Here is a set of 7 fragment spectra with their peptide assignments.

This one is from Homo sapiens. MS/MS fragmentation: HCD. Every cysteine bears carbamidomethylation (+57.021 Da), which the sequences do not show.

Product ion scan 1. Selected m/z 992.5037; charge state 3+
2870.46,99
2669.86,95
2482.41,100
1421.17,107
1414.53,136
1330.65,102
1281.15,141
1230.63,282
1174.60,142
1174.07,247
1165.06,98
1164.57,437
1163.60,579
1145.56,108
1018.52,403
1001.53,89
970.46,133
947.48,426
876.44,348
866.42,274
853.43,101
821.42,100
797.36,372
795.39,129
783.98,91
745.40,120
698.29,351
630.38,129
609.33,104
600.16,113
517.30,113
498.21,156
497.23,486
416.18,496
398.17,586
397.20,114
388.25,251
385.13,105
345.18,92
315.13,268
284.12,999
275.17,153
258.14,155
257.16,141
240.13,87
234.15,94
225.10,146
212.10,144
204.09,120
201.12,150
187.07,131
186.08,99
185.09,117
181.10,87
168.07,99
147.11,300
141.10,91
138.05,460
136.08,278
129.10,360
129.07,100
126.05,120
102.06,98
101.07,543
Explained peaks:
* 147.11 = y1 +K
* 275.17 = y2 +Q
* 388.25 = y3 +L
* 517.30 = y4 +E
* 630.38 = y5 +L
* 745.40 = y6 +D
* 876.44 = y7 +M
* 947.48 = y8 +A
* 1018.52 = y9 +A
* 1001.53 = y17²⁺
* 1174.07 = y20²⁺ +TED
* 1230.63 = y21²⁺ +L
* 187.07 = b2 +AD
* 315.13 = b3 +Q
* 416.18 = b4 +T
* 129.10 = y1-H2O
* 257.16 = y2-H2O
* 258.14 = y2-NH3
* 398.17 = b4-H2O
* 497.23 = b5-H2O
* 498.21 = b5-NH3
* 970.46 = b17-NH3²⁺
* 101.07 = immonium Q
* 102.06 = immonium E
Proposed sequence: ADQTVLTEDEKKELENLAAMDLELQK selected as M+1, probability 0.90
PTMs: none
Calculated monoisotopic mass: 2973.4852 Da
Protein: Secretogranin-1 (CHGB, P05060)
Order not shown by the fragments: A1-D2, T7-D9, E10-L17

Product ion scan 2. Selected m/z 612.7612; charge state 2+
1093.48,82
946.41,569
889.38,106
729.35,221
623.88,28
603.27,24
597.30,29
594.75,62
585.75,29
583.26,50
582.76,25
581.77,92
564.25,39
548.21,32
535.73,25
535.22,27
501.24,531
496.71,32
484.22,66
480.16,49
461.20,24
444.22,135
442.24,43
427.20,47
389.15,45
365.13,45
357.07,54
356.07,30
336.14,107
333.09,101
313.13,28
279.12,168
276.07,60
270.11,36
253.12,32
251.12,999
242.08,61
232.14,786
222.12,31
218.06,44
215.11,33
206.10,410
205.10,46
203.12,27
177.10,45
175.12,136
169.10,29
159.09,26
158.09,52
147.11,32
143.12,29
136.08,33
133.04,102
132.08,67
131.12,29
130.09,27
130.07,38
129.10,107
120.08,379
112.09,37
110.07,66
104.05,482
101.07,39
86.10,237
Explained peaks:
* 175.12 = y1 +R
* 232.14 = y2 +G
* 444.22 = y4 +PD
* 501.24 = y5 +G
* 251.12 = y5²⁺
* 729.35 = y7 +DL
* 889.38 = y8 +C
* 946.41 = y9 +G
* 1093.48 = y10 +F
* 279.12 = b2 +MF
* 336.14 = b3 +G
* 158.09 = y1-NH3
* 215.11 = y2-NH3
* 427.20 = y4-NH3
* 484.22 = y5-NH3
* 597.30 = y6-NH3
* 177.10 = internal FG-CO
* 205.10 = internal FG
* 218.06 = internal GC
* 270.11 = internal GPD
* 276.07 = internal CD
* 333.09 = internal GCD
* 365.13 = internal FGC
* 389.15 = internal CDL
* 480.16 = internal FGCD
* 86.10 = immonium L/I
* 104.05 = immonium M
* 112.09 = immonium R-NH3
* 120.08 = immonium F
* 133.04 = immonium C(cam)
Proposed sequence: MFGCDLGPDGR, probability 0.99
PTMs: only the fixed ones
Calculated monoisotopic mass: 1223.5063 Da
Order not shown by the fragments: D5-L6, P8-D9

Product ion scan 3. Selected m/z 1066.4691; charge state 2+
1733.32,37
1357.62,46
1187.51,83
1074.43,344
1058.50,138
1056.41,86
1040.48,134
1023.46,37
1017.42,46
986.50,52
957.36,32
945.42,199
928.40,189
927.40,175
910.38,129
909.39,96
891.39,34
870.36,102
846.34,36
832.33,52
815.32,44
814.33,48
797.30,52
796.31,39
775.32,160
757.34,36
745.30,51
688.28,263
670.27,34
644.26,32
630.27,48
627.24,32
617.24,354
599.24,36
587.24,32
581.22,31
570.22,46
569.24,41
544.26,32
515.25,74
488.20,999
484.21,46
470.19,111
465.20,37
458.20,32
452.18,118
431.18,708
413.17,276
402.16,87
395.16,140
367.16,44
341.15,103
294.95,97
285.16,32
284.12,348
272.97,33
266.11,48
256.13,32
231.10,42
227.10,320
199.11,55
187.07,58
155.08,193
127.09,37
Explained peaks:
* 431.18 = y4
* 488.20 = y5 +G
* 617.24 = y6 +E
* 688.28 = y7 +A
* 775.32 = y8 +S
* 846.34 = y9 +A
* 1017.42 = y11 +GN
* 1074.43 = y12 +G
* 1187.51 = y13 +I
* 231.10 = b2 +TE
* 402.16 = b4 +GN
* 515.25 = b5 +I
* 630.27 = b6 +D
* 745.30 = b7 +D
* 832.33 = b8 +S
* 945.42 = b9 +L
* 1058.50 = b10 +I
* 1357.62 = b14
* 187.07 = y2-H2O
* 413.17 = y4-H2O
* 470.19 = y5-H2O
* 599.24 = y6-H2O
* 670.27 = y7-H2O
* 1056.41 = y12-H2O
* 814.33 = b8-H2O
* 815.32 = b8-NH3
* 927.40 = b9-H2O
* 928.40 = b9-NH3
* 1040.48 = b10-H2O
* 127.09 = internal GP-CO
* 155.08 = internal GP
* 199.11 = internal PE-CO
* 227.10 = internal PE
* 266.11 = internal EGP-H2O
* 284.12 = internal EGP
* 285.16 = internal GNI
* 341.15 = internal GPEG
Proposed sequence: TEGNIDDSLIGGNASAEGPEGE, probability 0.99
PTMs: none
Calculated monoisotopic mass: 2130.9189 Da
Protein: Translationally-controlled tumor protein (TPT1, P13693)
Order not shown by the fragments: T1-E2, G3-N4, G12-N13, P19-E22

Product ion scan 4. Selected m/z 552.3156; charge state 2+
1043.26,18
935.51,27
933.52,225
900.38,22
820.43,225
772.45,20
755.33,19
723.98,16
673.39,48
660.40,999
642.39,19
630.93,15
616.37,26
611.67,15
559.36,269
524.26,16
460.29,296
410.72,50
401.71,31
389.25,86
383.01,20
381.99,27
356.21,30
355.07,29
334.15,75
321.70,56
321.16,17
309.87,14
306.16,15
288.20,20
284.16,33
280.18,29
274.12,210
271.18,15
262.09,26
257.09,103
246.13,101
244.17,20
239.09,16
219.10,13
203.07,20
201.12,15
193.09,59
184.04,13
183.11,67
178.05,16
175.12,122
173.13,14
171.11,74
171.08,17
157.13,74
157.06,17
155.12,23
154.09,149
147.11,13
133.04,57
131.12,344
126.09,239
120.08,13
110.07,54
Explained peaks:
* 175.12 = y1 +R
* 288.20 = y2 +L
* 389.25 = y3 +T
* 460.29 = y4 +A
* 559.36 = y5 +V
* 280.18 = y5²⁺
* 660.40 = y6 +T
* 820.43 = y7 +C
* 410.72 = y7²⁺
* 933.52 = y8 +L
* 171.11 = b1 +[Acetyl]-K
* 271.18 = y2-NH3
* 642.39 = y6-H2O
* 321.70 = y6-H2O²⁺
* 401.71 = y7-H2O²⁺
* 173.13 = internal TV-CO
* 183.11 = internal TV-H2O
* 201.12 = internal TV
* 246.13 = internal LC-CO
* 262.09 = internal CT
* 274.12 = internal LC
* 133.04 = immonium C(cam)
Proposed sequence: [Acetyl]-KLCTVATLR, probability 0.99
PTMs: acetylation on the N-terminus
Calculated monoisotopic mass: 1102.6169 Da
Protein: Albumin (ALB, P02768)
Order not shown by the fragments: none

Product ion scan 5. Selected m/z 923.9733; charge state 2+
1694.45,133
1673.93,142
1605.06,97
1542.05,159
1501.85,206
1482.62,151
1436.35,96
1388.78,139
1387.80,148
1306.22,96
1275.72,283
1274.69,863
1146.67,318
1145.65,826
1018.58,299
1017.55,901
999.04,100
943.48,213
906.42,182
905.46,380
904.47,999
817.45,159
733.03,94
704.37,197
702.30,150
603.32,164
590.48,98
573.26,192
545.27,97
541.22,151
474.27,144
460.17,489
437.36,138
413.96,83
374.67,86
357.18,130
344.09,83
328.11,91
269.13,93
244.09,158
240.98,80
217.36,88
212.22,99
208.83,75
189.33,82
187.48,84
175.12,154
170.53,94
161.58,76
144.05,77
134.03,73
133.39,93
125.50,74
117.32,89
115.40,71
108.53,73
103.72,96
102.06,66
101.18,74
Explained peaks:
* 175.12 = y1 +R
* 474.27 = y4 +GIE
* 603.32 = y5 +E
* 704.37 = y6 +T
* 817.45 = y7 +I
* 904.47 = y8 +S
* 1017.55 = y9 +I
* 1145.65 = y10 +K
* 1274.69 = y11 +E
* 1387.80 = y12 +L
* 1501.85 = y13 +N
* 460.17 = b4
* 573.26 = b5 +L
* 702.30 = b6 +E
* 943.48 = b8 +KI
* 328.11 = b3-H2O
* 244.09 = internal EN
* 357.18 = internal ENL
Proposed sequence: DTENLEKISITEGIER, probability 0.99
PTMs: none
Calculated monoisotopic mass: 1845.9320 Da
Protein: Desmoplakin (DSP, P15924)
Order not shown by the fragments: D1-E3, G13-E15

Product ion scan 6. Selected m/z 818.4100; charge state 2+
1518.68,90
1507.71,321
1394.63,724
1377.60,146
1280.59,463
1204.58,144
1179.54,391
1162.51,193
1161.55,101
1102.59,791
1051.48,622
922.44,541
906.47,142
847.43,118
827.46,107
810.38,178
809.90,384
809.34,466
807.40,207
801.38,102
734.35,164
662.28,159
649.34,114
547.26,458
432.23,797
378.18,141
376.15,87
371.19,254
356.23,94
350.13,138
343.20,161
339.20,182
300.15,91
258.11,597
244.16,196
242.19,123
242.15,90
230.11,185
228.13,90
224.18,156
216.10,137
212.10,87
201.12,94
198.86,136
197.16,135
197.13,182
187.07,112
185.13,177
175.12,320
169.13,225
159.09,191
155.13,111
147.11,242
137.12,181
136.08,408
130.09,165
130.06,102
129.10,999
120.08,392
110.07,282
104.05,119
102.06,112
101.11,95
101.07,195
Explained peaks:
* 175.12 = y1 +R
* 432.23 = y3 +WA
* 547.26 = y4 +D
* 662.28 = y5 +D
* 922.44 = y7 +IF
* 1051.48 = y8 +E
* 1179.54 = y9 +Q
* 1280.59 = y10 +T
* 1394.63 = y11 +N
* 1507.71 = y12 +L
* 242.19 = b2 +KL
* 356.23 = b3 +N
* 827.46 = b7
* 1204.58 = b10 +FDD
* 1162.51 = y9-NH3
* 1377.60 = y11-NH3
* 224.18 = b2-H2O
* 339.20 = b3-NH3
* 101.11 = a1
* 809.90 = precursor-NH3²⁺
* 212.10 = internal TQ-H2O
* 216.10 = internal NT
* 228.13 = internal LN
* 230.11 = internal TQ
* 101.07 = immonium Q
* 102.06 = immonium E
* 120.08 = immonium F
* 159.09 = immonium W
Proposed sequence: KLNTQEIFDDWAR, probability 0.99
PTMs: none
Calculated monoisotopic mass: 1634.8053 Da
Protein: Cytoplasmic dynein 1 heavy chain 1 (DYNC1H1, Q14204)
Order not shown by the fragments: W11-A12
Another precursor seems to contribute: ADALYPVVSAASICAK (2+), giving y1 147.11, b2 187.07, b3 258.11, b4 371.19, y3 378.18, y6 649.34, y8 807.40, y9 906.47, y11 1102.59

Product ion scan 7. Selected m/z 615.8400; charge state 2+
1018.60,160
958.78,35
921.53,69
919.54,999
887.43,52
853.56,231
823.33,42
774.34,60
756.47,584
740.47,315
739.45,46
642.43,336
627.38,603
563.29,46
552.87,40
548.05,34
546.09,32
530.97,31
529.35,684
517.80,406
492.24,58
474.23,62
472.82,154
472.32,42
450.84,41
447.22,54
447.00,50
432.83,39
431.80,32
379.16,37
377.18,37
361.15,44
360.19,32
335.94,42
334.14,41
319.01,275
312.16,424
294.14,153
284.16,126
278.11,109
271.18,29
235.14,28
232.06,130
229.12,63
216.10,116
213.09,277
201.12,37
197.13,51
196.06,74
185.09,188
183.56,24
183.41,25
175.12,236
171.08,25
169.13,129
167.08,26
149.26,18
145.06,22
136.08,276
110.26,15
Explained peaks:
* 175.12 = y1 +R
* 472.32 = y4 +ALL
* 529.35 = y5 +G
* 642.43 = y6 +I
* 756.47 = y7 +N
* 919.54 = y8 +Y
* 1018.60 = y9 +V
* 213.09 = b2 +DP
* 312.16 = b3 +V
* 271.18 = y2-NH3
* 739.45 = y7-NH3
* 294.14 = b3-H2O
* 185.09 = a2
* 284.16 = a3
* 169.13 = internal PV-CO
* 197.13 = internal PV
* 278.11 = internal YN
* 360.19 = internal PVY
* 377.18 = internal VYN
* 474.23 = internal PVYN
* 136.08 = immonium Y
Proposed sequence: DPVYNIGALLR, probability 0.90
PTMs: none
Calculated monoisotopic mass: 1229.6768 Da
Protein: Syntabulin (SYBU, Q9NX95)
Order not shown by the fragments: D1-P2, A8-L10